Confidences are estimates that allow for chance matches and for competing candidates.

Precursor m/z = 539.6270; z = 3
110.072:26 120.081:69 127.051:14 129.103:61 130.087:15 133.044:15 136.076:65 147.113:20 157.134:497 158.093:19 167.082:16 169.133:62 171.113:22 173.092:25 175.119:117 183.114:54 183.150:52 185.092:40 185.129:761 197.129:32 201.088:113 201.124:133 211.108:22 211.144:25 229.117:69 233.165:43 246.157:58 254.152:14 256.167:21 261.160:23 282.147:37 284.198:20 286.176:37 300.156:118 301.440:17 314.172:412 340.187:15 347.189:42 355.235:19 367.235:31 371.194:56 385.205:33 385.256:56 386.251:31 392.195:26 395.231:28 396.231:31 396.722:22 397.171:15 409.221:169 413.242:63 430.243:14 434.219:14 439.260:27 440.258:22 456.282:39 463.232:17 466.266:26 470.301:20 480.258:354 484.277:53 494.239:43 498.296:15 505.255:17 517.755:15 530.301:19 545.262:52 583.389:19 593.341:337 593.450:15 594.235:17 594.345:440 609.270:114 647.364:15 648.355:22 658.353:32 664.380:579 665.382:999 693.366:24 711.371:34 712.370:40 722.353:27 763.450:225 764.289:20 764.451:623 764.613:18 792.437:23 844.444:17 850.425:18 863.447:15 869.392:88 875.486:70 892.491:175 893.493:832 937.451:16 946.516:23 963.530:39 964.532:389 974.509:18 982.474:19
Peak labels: 175.119 = y1 +R, 494.239 = y4 +AM[Oxidation]T, 609.270 = y5 +D, 722.353 = y6 +I, 850.425 = y8 +GA, 937.451 = y9 +S, 517.755 = y10^2 +P, 470.301 = b4, 583.389 = b5 +L, 158.093 = y1-NH3, 430.243 = y4-CH4SO, 658.353 = y6-CH4SO, 340.187 = b3-NH3, 439.260 = b9-H2O^2
Peptide matches:
  IKDLLPSGAIDAM[Oxidation]TR - 0.90
Molecular formula: C69H121N19O23S | Monoisotopic mass: 1615.8603 Da | Precursor error: -0.7 ppm | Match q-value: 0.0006 | Measured neutral mass: 1615.859 Da
Apparently also in the isolation window: LAEVALAYAR (2+, m/z 538.81): 185.129 = b2, 246.157 = y2, 314.172 = b3, 409.221 = y3, 413.242 = b4, 480.258 = y4, 484.277 = b5, 593.341 = y5, 664.380 = y6, 763.450 = y7, 892.491 = y8, 963.530 = y9

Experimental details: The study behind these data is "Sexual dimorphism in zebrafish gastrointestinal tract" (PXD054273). The sample originates from Danio rerio. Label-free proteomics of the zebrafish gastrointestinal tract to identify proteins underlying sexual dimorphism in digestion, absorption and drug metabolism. Conditions of this sample: material: gastrointestinal tract. The digest was prepared with trypsin. For these measurements the instrument was Q Exactive HF and fragmentation was done by HCD.